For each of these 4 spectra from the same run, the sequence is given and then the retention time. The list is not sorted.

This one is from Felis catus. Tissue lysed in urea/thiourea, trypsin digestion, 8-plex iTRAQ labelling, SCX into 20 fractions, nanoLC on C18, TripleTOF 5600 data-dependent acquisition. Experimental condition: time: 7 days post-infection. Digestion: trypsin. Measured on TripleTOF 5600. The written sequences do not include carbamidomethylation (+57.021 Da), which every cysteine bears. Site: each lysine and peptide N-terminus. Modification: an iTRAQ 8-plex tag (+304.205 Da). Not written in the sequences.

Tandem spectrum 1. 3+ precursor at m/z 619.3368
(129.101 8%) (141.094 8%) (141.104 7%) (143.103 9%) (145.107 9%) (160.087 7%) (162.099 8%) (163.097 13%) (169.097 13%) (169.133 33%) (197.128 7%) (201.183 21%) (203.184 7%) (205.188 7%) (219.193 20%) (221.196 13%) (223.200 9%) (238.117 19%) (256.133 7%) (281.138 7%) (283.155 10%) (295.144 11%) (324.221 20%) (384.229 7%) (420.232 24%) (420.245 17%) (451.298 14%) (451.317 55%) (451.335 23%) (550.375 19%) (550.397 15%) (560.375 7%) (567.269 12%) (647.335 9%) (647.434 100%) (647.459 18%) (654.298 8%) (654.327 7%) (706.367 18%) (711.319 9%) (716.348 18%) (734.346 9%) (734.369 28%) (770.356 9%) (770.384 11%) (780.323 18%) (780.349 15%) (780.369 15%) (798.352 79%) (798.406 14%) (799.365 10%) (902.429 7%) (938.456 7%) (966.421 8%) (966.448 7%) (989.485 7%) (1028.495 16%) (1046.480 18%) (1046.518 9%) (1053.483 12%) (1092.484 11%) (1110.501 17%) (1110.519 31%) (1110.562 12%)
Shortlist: {"DM[Oxidation]SGSPASGVPVK": "99%"}
Interpreted peaks:
| m/z | ion |
|---|---|
| 324.22 | y3++ |
| 420.25 | b1 |
| 451.32 | y1 |
| 550.40 | y2 |
| 567.27 | b2 |
| 647.43 | y3 |
| 654.30 | b3 |
| 711.32 | b4 |
| 780.35 | b5-H2O |
| 798.35 | b5 |
| 938.46 | a7 |
| 966.45 | b7 |
| 989.49 | b8-CH4SO |
| 1053.48 | b8 |
| 1092.48 | b9-H2O |
| 1110.50 | b9 |
Elution time: 19.3 minutes

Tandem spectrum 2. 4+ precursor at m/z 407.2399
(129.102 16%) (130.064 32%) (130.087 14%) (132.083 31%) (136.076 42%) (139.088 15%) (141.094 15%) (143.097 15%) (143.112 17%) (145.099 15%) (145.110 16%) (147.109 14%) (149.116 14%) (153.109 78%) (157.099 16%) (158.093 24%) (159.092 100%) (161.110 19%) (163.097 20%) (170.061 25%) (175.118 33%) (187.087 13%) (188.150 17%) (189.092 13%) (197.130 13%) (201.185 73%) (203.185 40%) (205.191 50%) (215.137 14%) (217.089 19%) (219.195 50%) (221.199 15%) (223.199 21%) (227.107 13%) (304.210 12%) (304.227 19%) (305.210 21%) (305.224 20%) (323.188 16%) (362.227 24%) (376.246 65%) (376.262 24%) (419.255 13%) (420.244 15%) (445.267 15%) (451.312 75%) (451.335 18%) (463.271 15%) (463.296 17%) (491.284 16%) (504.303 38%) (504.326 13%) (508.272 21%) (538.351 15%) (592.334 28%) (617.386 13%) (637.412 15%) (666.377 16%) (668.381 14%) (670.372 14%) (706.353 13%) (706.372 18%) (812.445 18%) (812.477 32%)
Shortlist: {"ASENAIVWK": "90%"}
Interpreted peaks:
| m/z | ion |
|---|---|
| 159.09 | immonium W |
| 376.25 | b1 |
| 445.27 | b2-H2O |
| 451.31 | y1 |
| 592.33 | b3 |
| 706.37 | b4 |
Elution time: 30.1 minutes

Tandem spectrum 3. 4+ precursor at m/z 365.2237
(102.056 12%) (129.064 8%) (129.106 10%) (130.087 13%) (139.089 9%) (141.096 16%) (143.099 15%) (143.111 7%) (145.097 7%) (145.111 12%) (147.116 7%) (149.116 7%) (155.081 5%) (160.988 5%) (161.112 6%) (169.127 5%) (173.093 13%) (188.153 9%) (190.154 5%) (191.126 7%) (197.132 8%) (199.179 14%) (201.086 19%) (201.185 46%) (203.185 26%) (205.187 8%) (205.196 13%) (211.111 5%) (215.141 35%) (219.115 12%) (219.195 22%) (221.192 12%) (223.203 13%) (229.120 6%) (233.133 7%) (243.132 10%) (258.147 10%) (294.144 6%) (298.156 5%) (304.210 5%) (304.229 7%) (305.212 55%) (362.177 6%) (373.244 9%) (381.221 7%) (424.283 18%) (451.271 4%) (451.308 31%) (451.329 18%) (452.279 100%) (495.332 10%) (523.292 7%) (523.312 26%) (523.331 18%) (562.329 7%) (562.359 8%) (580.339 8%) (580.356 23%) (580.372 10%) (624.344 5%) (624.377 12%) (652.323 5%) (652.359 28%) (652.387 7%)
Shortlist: {"FAEIIEK": "90%"}
Interpreted peaks:
| m/z | ion |
|---|---|
| 102.06 | immonium E |
| 305.21 | cleaved tag |
| 424.28 | a1 |
| 452.28 | b1 |
| 495.33 | a2 |
| 523.31 | b2 |
| 562.36 | y2-H2O |
| 580.36 | y2 |
| 624.38 | a3 |
| 652.36 | b3 |
Elution time: 37.2 minutes

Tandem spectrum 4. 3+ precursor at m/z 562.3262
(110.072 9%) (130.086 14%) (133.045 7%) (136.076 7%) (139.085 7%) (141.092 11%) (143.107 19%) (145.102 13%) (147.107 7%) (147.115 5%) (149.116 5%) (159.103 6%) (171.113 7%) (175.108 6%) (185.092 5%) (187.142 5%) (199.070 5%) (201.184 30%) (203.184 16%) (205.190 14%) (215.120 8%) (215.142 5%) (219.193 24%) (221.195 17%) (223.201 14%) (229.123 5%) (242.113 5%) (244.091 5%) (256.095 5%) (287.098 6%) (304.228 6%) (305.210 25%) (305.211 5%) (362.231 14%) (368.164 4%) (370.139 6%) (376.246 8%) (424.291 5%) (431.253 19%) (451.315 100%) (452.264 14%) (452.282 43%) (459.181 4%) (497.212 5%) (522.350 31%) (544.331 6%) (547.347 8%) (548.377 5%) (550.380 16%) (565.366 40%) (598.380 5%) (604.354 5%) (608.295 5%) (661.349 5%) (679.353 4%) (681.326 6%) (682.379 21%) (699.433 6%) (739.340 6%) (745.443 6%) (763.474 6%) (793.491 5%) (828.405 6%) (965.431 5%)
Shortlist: {"FLPTENEVK": "99%"}
Interpreted peaks:
| m/z | ion |
|---|---|
| 305.21 | cleaved tag |
| 424.29 | a1 |
| 451.32 | y1 |
| 452.28 | b1 |
| 547.35 | b2-H2O |
| 550.38 | y2 |
| 565.37 | b2 |
| 745.44 | b4-H2O |
| 763.47 | b4 |
Elution time: 31.4 minutes